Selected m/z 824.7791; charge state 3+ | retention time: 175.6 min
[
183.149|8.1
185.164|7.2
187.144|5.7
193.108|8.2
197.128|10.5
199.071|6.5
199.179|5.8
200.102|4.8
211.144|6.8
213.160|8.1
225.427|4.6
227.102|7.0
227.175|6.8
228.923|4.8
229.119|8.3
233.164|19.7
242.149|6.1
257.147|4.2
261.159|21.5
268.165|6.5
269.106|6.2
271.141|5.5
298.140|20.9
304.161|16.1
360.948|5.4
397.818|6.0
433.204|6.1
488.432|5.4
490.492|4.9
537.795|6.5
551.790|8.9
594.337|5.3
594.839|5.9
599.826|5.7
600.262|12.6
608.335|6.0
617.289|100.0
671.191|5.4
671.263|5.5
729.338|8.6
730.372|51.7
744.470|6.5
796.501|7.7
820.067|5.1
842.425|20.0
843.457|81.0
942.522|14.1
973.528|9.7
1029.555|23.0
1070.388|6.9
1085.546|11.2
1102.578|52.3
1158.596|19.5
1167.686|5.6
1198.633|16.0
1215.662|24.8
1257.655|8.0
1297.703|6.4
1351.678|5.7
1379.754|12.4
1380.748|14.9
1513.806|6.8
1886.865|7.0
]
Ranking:
1. FLIKLEDNELVESVLIPSEER (confidence 99%)
Mods: none | Chemical formula: C111H182N26O37 | Monoisotopic mass: 2471.3159 Da | Error: -0.2 ppm | Backbone bonds with an ion: 13 of 20 | Neutral mass: 2471.315 Da | Stretches of unproven order: F1-L2, I3-E6, D7-N8, P17-S18, E20-R21
Fragment annotation: 617.289 is y5, 843.457 is y7, 1102.578 is b9, 730.372 is y6, 1215.662 is b10, 1029.555 is y9, 261.159 is b2, 233.164 is a2, 1158.596 is y10, 304.161 is y2, 1198.633 is b10-NH3, 942.522 is y8, 600.262 is y5-NH3, 1085.546 is b9-NH3, 973.528 is b8, 551.790 is b9^2, 229.119 is int VE, 183.149 is int IP-CO, 213.160 is int LV, 185.164 is int LV-CO, 227.175 is int LI, 211.144 is int IP, 744.470 is b6, 1297.703 is b11-NH3, 433.204 is y3, 608.335 is b10^2, 199.179 is int LI-CO, 599.826 is b10-NH3^2

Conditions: The sample was obtained from Chlorobaculum tepidum TLS. Cleavage enzyme: trypsin. The fragmentation method was HCD.